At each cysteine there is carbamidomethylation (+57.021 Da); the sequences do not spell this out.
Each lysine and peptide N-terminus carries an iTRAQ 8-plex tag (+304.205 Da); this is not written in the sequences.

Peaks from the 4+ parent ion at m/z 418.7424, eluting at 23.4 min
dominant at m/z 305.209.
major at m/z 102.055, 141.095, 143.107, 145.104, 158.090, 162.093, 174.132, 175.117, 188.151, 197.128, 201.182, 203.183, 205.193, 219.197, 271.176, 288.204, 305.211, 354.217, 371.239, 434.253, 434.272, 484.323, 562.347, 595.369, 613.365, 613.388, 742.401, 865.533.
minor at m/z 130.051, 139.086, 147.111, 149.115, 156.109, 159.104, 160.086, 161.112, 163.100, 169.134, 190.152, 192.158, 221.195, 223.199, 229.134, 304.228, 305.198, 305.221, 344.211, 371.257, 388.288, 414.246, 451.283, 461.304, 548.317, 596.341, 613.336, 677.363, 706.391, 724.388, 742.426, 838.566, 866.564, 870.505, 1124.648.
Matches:
* EKEELM(ox)LR (90%)
* EEEKLM(ox)IR (5%)
Formula: C58[13C]14H126N18[15N]2O22S
Error: -4.9 ppm
Explained intensity: 34%
Backbone bonds with an ion: 6 of 7
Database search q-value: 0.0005
Organism: Felis catus
Observed mass: 1670.940 Da
Residues the ladder does not order: L5-M6
Annotated peaks (first sequence): 175.12 y1, 288.20 y2, 548.32 y4, 677.36 y5, 434.25 b1, 866.56 b2, 1124.65 b4, 158.09 y1-NH3, 271.18 y2-NH3, 371.24 y3-CH4SO, 484.32 y4-CH4SO, 613.37 y5-CH4SO, 838.57 a2, 414.25 p-H2O++++, 102.06 imm. E, 305.21 intact tag

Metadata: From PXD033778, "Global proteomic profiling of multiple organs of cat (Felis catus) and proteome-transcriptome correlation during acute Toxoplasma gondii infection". The analysed material came from Felis catus. The sample: time: 7 days post-infection. Cleavage enzyme: trypsin. Source instrument: TripleTOF 5600.